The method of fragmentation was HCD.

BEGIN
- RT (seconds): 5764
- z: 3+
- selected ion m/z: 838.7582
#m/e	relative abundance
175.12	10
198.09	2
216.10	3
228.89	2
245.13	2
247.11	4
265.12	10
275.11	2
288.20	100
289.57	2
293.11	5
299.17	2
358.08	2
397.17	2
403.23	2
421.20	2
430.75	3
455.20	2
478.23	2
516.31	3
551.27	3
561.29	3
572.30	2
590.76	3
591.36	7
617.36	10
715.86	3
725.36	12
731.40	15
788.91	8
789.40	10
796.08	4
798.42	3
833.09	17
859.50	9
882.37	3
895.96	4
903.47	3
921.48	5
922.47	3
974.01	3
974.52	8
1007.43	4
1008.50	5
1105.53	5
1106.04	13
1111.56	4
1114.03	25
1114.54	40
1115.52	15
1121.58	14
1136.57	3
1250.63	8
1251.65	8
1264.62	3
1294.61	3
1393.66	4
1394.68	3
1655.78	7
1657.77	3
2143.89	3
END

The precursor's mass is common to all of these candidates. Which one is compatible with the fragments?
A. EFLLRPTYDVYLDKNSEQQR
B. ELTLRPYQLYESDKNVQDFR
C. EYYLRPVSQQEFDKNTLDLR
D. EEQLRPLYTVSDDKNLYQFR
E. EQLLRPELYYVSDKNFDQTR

C.

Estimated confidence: secure
Fragment annotation: 175.12 is y1, 198.09 is internal-SQ-H2O, 216.10 is internal-SQ, 265.12 is a2, 275.11 is b2-H2O, 288.20 is y2, 293.11 is b2, 403.23 is y3, 516.31 is y4, 561.29 is y9(2+), 617.36 is y5, 725.36 is b5, 731.40 is y6, 833.09 is precursor-NH3(3+), 859.50 is y7, 903.47 is b7-H2O, 921.48 is b7, 974.52 is y8, 1008.50 is b8, 1105.53 is b18-NH3(2+), 1111.56 is y18(2+), 1114.03 is b18(2+), 1114.54 is b18(2+)+i, 1121.58 is y9, 1136.57 is b9, 1250.63 is y10, 1264.62 is b10, 1393.66 is b11, 1655.78 is b13